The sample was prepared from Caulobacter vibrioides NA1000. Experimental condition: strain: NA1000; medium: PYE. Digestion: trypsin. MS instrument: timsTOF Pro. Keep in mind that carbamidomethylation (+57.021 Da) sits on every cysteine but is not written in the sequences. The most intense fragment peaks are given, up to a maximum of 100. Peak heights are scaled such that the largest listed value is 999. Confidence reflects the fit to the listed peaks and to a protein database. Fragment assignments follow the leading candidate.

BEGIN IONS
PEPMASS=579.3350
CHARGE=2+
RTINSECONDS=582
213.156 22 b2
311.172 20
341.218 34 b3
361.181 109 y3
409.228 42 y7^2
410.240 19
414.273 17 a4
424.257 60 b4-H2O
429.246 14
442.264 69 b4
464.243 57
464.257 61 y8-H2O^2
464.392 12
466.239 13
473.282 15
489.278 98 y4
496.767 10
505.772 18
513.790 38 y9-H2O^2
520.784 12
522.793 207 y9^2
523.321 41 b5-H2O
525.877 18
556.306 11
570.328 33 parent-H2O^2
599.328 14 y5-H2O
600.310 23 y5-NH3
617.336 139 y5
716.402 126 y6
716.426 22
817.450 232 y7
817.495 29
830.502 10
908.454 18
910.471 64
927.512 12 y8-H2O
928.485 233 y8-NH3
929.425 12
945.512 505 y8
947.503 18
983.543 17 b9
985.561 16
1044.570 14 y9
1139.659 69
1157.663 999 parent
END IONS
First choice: IVQTVQKGER
Estimated probability: 99%
Mods: none; Chemical formula: C49H88N16O16; Calculated monoisotopic mass: 1156.6564 Da; Error: -0.8 ppm; Matched intensity: 87%; Cleavages seen: 8 of 9; Protein: RNA polymerase sigma factor RpoD (rpoD, P52324); Residues: 400-409; Species: Caulobacter vibrioides; Measured neutral mass: 1156.655 Da; Stretches of unproven order: G8-E9